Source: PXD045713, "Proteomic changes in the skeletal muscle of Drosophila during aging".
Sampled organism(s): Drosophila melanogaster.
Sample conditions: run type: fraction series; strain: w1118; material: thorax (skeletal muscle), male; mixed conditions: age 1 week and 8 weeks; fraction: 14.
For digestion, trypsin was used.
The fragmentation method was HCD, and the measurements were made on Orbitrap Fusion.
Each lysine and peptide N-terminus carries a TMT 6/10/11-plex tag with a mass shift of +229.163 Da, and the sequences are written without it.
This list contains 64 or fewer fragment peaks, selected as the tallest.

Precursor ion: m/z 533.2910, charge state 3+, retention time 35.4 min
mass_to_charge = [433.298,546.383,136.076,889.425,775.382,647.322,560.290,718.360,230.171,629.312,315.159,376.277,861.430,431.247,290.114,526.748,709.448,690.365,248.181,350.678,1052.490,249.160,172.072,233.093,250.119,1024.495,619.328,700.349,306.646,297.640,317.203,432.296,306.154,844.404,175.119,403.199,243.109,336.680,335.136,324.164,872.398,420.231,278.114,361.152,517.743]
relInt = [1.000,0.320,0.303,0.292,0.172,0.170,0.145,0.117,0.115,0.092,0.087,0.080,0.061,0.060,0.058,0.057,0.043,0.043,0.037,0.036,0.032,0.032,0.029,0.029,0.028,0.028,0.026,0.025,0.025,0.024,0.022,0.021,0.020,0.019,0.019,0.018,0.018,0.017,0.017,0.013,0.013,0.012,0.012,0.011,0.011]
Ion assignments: 433.298 [y2] | 546.383 [y3] | 136.076 [Imm-Y] | 889.425 [b7] | 775.382 [b6] | 647.322 [b4] | 560.290 [b3] | 718.360 [b5] | 230.171 [cleaved tag] | 629.312 [b4-H2O] | 376.277 [y1] | 861.430 [a7] | 431.247 [b2] | 709.448 [y4] | 690.365 [a5] | 1052.490 [b8] | 172.072 [internal GN] | 250.119 [internal NY-CO] | 1024.495 [a8] | 619.328 [a4] | 700.349 [b5-H2O] | 317.203 [b1] | 243.109 [internal AGN] | 335.136 [internal GNY] | 872.398 [b7-NH3] | 278.114 [internal NY]
Possible peptides:
  SNESAGNYIGK | 99%
Mods: only the fixed ones; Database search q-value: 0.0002; Observed mass: 1596.851 Da